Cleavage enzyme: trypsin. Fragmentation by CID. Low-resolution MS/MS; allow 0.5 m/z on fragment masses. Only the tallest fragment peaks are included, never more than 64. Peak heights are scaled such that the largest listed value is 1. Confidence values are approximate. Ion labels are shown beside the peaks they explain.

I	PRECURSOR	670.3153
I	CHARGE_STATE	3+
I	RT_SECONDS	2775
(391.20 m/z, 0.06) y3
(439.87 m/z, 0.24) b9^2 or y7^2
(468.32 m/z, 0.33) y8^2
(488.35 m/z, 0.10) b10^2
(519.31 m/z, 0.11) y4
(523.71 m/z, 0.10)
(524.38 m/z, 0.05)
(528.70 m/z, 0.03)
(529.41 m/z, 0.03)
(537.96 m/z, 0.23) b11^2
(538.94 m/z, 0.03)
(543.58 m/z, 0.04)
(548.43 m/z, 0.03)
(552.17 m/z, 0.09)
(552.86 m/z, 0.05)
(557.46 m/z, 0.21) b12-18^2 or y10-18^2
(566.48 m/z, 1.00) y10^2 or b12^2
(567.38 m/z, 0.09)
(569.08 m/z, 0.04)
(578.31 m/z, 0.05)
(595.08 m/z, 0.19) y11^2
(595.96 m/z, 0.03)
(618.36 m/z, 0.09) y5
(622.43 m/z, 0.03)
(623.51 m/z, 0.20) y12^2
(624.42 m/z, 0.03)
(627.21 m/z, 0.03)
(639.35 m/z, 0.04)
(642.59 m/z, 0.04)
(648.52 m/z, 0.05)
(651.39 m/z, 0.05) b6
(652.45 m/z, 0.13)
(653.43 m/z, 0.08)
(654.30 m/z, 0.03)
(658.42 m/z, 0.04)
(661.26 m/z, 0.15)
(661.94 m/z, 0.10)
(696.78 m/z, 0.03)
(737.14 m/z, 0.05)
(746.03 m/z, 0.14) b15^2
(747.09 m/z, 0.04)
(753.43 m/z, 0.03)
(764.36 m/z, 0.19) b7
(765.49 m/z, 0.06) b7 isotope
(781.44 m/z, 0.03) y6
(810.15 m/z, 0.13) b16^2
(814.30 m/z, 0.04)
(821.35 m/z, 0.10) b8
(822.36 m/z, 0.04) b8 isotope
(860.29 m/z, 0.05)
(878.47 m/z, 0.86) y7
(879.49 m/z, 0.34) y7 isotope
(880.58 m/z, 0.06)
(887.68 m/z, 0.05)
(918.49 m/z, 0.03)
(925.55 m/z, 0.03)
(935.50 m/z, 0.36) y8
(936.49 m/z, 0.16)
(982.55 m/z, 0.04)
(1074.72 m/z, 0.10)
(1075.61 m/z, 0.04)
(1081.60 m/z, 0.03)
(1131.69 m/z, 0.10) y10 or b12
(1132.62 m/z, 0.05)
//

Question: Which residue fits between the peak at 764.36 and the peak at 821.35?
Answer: The gap comes to 56.99. The residue that fits is glycine (G), residue mass 57.02.

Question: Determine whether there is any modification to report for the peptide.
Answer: No, nothing to report.

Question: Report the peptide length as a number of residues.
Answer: Residues: 19.

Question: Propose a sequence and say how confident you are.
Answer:
- HDEGPDIGGPVGPYVQSER (99%)